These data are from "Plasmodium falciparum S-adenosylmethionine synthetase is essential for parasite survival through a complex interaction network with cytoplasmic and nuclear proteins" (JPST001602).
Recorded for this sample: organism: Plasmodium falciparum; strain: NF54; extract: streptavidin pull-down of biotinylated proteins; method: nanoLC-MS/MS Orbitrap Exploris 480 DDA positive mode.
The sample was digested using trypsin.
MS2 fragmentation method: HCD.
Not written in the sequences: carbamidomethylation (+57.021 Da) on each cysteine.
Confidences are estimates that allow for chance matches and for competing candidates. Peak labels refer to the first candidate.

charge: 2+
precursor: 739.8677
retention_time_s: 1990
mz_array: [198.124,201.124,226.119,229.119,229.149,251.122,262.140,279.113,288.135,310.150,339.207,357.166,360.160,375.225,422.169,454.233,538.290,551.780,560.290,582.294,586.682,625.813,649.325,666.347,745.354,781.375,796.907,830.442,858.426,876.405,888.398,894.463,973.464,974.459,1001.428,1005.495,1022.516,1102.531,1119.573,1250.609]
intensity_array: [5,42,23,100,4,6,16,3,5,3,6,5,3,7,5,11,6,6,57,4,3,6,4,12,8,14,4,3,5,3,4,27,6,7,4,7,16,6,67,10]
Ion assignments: 262.14: y2 | 375.23: y3 | 538.29: y4 | 666.35: y5 | 781.38: y6 | 894.46: y7 | 1022.52: y8 | 1119.57: y9 | 560.29: y9²⁺ | 1250.61: y10 | 625.81: y10²⁺ | 229.12: b2 | 360.16: b3 | 649.33: y5-NH3 | 1005.50: y8-NH3 | 1102.53: y9-NH3 | 551.78: y9-NH3²⁺ | 201.12: a2 | 198.12: int PQ-CO | 226.12: int PQ | 339.21: int PQL | 454.23: int PQLD | 582.29: int PQLDQ | 745.35: int PQLDQY
Proposed sequence: VEMPQLDQYLDK, 99%
Chemical formula: C65H103N15O22S
Calculated monoisotopic mass: 1477.7123 Da
Precursor mass error: +5.8 ppm
Share of listed intensity explained: 87%
Bonds covered: 9 of 11
Observed mass: 1477.721 Da